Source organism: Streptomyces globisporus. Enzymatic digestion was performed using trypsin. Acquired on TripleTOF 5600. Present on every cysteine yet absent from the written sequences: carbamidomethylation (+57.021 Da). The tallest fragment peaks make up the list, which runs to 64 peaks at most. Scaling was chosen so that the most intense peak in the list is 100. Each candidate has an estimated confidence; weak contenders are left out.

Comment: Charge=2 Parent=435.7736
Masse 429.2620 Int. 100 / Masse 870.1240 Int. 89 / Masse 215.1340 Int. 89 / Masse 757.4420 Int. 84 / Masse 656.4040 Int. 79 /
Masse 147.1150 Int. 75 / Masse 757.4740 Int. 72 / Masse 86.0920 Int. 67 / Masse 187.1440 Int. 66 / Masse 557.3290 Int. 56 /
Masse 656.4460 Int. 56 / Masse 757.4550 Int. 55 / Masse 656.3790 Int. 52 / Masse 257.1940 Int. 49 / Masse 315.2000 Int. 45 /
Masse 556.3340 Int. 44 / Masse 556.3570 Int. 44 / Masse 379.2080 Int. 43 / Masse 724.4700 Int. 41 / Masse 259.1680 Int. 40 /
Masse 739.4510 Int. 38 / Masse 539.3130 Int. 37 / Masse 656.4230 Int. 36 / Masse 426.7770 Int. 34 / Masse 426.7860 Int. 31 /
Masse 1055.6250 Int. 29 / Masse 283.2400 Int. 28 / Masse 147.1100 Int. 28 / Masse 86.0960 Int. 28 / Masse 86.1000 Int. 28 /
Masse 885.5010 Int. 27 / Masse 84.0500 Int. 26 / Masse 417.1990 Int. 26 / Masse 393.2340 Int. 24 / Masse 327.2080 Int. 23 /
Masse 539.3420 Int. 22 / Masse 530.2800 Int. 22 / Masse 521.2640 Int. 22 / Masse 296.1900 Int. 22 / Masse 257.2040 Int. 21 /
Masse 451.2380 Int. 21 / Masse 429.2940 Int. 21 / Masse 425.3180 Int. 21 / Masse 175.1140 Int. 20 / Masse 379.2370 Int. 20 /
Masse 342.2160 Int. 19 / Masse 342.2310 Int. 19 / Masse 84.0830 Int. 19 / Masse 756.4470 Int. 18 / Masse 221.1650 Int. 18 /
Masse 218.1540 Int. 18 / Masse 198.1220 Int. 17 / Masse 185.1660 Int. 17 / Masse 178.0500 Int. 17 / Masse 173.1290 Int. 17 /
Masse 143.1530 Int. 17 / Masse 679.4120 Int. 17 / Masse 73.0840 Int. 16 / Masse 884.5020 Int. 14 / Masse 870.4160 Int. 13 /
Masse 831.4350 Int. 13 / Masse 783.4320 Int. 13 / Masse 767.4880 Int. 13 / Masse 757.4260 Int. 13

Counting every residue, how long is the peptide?
Number of residues: 8.

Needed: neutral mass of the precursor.
Mass (neutral) 869.533 Da, computed as (m/z − 1.00728) × 2.

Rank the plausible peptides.
  ITVKNPAK, probable, 95%

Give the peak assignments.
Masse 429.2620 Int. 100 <none> / Masse 870.1240 Int. 89 <none> / Masse 215.1340 Int. 89 <none> / Masse 757.4420 Int. 84 <none> / Masse 656.4040 Int. 79 <y6> /
Masse 147.1150 Int. 75 <y1> / Masse 757.4740 Int. 72 <none> / Masse 86.0920 Int. 67 <none> / Masse 187.1440 Int. 66 <a2> / Masse 557.3290 Int. 56 <none> /
Masse 656.4460 Int. 56 <none> / Masse 757.4550 Int. 55 <y7> / Masse 656.3790 Int. 52 <none> / Masse 257.1940 Int. 49 <none> / Masse 315.2000 Int. 45 <y3> /
Masse 556.3340 Int. 44 <none> / Masse 556.3570 Int. 44 <b5> / Masse 379.2080 Int. 43 <none> / Masse 724.4700 Int. 41 <none> / Masse 259.1680 Int. 40 <none> /
Masse 739.4510 Int. 38 <y7-H2O> / Masse 539.3130 Int. 37 <b5-NH3> / Masse 656.4230 Int. 36 <none> / Masse 426.7770 Int. 34 <parent-H2O++> / Masse 426.7860 Int. 31 <none> /
Masse 1055.6250 Int. 29 <none> / Masse 283.2400 Int. 28 <none> / Masse 147.1100 Int. 28 <none> / Masse 86.0960 Int. 28 <Imm-L/I> / Masse 86.1000 Int. 28 <none> /
Masse 885.5010 Int. 27 <none> / Masse 84.0500 Int. 26 <none> / Masse 417.1990 Int. 26 <none> / Masse 393.2340 Int. 24 <none> / Masse 327.2080 Int. 23 <b6++> /
Masse 539.3420 Int. 22 <none> / Masse 530.2800 Int. 22 <none> / Masse 521.2640 Int. 22 <none> / Masse 296.1900 Int. 22 <none> / Masse 257.2040 Int. 21 <none> /
Masse 451.2380 Int. 21 <none> / Masse 429.2940 Int. 21 <none> / Masse 425.3180 Int. 21 <none> / Masse 175.1140 Int. 20 <none> / Masse 379.2370 Int. 20 <y7++> /
Masse 342.2160 Int. 19 <int VKN> / Masse 342.2310 Int. 19 <none> / Masse 84.0830 Int. 19 <Imm-K-NH3> / Masse 756.4470 Int. 18 <none> / Masse 221.1650 Int. 18 <none> /
Masse 218.1540 Int. 18 <y2> / Masse 198.1220 Int. 17 <none> / Masse 185.1660 Int. 17 <none> / Masse 178.0500 Int. 17 <none> / Masse 173.1290 Int. 17 <none> /
Masse 143.1530 Int. 17 <none> / Masse 679.4120 Int. 17 <none> / Masse 73.0840 Int. 16 <none> / Masse 884.5020 Int. 14 <none> / Masse 870.4160 Int. 13 <none> /
Masse 831.4350 Int. 13 <none> / Masse 783.4320 Int. 13 <none> / Masse 767.4880 Int. 13 <none> / Masse 757.4260 Int. 13 <none>

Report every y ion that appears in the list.
y1, y2, y3, y6 and y7.

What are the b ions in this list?
b5 and b6.

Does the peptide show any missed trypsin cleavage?
Missed after K4; count 1.